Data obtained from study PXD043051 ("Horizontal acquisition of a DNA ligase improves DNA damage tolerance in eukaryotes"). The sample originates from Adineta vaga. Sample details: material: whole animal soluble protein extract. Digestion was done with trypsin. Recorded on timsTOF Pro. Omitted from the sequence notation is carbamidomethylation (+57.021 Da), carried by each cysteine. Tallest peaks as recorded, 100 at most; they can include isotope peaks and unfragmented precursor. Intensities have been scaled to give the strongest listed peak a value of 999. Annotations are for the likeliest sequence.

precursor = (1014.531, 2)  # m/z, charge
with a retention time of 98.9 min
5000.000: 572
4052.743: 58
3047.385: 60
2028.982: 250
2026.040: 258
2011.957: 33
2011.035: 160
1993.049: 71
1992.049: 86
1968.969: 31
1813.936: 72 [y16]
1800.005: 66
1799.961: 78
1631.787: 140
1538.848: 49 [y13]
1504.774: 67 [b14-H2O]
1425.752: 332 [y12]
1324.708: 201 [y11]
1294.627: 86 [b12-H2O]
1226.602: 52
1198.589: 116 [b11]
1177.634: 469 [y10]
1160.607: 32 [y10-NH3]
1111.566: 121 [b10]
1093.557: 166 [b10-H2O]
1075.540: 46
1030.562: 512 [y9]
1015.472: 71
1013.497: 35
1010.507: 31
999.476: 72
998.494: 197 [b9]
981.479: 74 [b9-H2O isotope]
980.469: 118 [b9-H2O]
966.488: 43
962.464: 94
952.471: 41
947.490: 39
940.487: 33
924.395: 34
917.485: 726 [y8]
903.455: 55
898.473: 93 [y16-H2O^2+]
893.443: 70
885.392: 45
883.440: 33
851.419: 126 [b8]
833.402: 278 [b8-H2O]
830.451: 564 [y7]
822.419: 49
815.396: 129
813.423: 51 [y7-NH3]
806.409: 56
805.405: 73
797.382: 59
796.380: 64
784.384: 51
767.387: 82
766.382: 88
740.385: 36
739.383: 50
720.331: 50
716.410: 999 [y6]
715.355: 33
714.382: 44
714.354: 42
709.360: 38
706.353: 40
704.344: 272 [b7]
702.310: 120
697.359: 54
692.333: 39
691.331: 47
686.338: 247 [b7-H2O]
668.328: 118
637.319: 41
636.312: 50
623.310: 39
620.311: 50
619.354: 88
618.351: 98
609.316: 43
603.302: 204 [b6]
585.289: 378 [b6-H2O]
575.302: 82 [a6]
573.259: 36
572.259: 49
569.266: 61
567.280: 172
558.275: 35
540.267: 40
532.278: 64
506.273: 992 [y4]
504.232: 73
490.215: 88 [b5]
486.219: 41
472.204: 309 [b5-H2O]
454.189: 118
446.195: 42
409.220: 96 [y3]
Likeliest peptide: DVSSTITFFLSNPLPSFR
P(correct): 99%
PTMs: none
Calculated mass: 2027.0364 Da
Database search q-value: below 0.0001
Measured neutral mass: 2027.047 Da